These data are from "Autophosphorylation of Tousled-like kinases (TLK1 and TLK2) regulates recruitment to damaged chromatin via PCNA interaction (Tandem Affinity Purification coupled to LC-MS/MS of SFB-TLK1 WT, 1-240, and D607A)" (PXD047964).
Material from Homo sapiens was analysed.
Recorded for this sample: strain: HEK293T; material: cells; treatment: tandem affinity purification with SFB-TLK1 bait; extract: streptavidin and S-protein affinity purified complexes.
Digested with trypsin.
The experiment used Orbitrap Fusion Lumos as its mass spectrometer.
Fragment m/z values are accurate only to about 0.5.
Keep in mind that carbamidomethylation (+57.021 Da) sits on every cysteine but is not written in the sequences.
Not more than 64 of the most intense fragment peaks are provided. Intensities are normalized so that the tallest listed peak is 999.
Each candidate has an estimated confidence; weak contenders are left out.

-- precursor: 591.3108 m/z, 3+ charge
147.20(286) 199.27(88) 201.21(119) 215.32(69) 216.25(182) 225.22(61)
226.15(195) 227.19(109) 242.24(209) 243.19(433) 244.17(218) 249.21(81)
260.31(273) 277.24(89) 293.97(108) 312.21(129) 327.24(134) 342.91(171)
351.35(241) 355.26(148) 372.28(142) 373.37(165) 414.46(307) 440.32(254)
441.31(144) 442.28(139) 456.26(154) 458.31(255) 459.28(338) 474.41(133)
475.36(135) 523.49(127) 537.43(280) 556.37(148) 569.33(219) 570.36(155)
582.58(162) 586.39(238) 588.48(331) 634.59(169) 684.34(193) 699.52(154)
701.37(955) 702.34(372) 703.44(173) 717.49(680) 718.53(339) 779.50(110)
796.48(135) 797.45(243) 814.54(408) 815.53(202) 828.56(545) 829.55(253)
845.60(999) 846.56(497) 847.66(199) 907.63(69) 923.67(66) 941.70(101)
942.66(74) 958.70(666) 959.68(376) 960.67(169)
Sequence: NQSQQDILQENTILK, 99%
PTMs: none
Monoisotopic mass: 1770.9112 Da
Explained intensity: 59%
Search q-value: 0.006
Precursor neutral mass: 1770.911 Da
Ions assigned: 147.20 = y1, 260.31 = y2, 373.37 = y3, 474.41 = y4, 588.48 = y5, 717.49 = y6, 845.60 = y7, 958.70 = y8, 243.19 = b2, 458.31 = b4, 586.39 = b5, 701.37 = b6, 814.54 = b7, 699.52 = y6-18, 225.22 = b2-18, 226.15 = b2-17, 312.21 = b3-18, 440.32 = b4-18, 569.33 = b5-17, 684.34 = b6-17, 796.48 = b7-18, 215.32 = a2, 702.34 = b6 13C, 718.53 = y6 13C, 815.53 = b7 13C, 846.56 = y7 13C, 959.68 = y8 13C